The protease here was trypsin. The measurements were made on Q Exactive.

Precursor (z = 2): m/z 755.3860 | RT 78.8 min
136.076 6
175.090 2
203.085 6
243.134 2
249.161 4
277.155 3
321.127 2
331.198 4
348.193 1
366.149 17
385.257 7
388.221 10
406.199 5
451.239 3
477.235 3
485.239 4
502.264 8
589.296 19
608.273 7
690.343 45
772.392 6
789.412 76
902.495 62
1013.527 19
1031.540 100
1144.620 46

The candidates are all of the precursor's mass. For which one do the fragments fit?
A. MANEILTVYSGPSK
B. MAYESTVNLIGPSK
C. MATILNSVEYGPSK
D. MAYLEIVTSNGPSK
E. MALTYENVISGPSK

D, peptide MAYLEIVTSNGPSK. Ion types: b and y; matched: 3 for A, 5 for B, 3 for C, 12 for D and 3 for E.

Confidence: 99%
Ions assigned:
136.076: immonium Y
175.090: a(2)
203.085: b(2)
243.134: internal LE
249.161: internal YL-CO
277.155: internal YL
331.198: y(3)
348.193: internal AYL
366.149: b(3)
388.221: y(4)
406.199: internal YLE
477.235: internal AYLE
485.239: y(5)-NH3
502.264: y(5)
589.296: y(6)
608.273: b(5)
690.343: y(7)
772.392: y(8)-NH3
789.412: y(8)
902.495: y(9)
1013.527: y(10)-H2O
1031.540: y(10)
1144.620: y(11)